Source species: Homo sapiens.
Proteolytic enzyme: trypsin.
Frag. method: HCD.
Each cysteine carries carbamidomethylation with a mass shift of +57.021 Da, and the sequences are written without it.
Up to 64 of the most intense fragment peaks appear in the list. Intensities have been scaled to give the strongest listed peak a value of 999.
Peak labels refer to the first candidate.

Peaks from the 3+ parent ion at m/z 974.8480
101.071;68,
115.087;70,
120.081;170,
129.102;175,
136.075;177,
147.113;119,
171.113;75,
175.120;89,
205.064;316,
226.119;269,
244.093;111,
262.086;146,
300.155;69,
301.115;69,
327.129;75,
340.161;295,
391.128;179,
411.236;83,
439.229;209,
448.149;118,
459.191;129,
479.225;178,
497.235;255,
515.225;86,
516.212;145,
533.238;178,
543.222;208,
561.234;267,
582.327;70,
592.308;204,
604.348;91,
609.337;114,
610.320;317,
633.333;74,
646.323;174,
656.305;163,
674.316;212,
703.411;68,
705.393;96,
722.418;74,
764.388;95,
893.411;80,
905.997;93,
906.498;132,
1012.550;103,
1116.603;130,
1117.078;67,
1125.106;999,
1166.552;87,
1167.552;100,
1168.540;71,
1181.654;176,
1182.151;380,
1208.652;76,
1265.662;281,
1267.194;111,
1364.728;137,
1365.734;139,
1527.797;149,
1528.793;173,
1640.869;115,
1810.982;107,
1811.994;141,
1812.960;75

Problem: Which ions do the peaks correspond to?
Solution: 147.113 y1 +K | 703.411 y6 | 1208.652 y10 | 1265.662 y11 +G | 633.333 y11++ | 1364.728 y12 +V | 1527.797 y13 +Y | 1640.869 y14 +L | 1810.982 y16 +GL | 905.997 y16++ | 1012.550 y18++ +NV | 1125.106 y20++ +PQ | 1181.654 y21++ +L | 205.064 b2 +M[+15.9949]G | 262.086 b3 +G | 391.128 b4 +E | 448.149 b5 +G | 561.234 b6 +L | 674.316 b7 +L | 129.102 y1-H2O | 1116.603 y20-NH3++ | 327.129 b4-CH4SO | 497.235 b6-CH4SO | 543.222 b6-H2O | 610.320 b7-CH4SO | 656.305 b7-H2O | 533.238 a6 | 646.323 a7 | 171.113 internal GL | 226.119 internal PQ | 244.093 internal GGE | 300.155 internal EGL | 301.115 internal GGEG | 340.161 internal PQN | 439.229 internal PQNV | 609.337 internal PQNVGL | 101.071 imm(Q) | 120.081 imm(F) | 136.075 imm(Y) | 906.498 y16++ iso1 | 1182.151 y21++ iso1 | 1365.734 y12 iso1 | 1528.793 y13 iso1 | 1811.994 y16 iso1

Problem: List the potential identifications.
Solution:
* M[+15.9949]GGEGLLPQNVGLLYVGGYERPFAQIK (high)

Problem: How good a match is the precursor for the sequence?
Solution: Error +3.8 ppm vs. calculated m/z 974.8443.